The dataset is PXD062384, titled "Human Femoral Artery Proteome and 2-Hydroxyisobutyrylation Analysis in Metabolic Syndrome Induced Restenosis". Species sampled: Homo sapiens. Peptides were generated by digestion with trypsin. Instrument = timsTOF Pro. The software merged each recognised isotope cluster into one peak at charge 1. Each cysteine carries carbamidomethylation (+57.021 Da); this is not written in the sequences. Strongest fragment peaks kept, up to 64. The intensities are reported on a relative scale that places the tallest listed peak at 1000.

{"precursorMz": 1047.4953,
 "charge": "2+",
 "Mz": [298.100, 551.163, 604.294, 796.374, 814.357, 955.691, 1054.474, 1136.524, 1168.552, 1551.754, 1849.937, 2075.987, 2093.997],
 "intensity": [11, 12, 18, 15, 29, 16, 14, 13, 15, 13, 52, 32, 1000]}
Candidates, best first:
* EDAQVAAEILEIADTPSGDK, carrying a sodium ion in place of a proton (+21.982 Da) at an undetermined site (low)
Interpreted peaks:
298.100 → b3-H2O+
604.294 → y6+
814.357 → b8+
1054.474 → y10+
1551.754 → y15+
1849.937 → y18+
2093.997 → parent+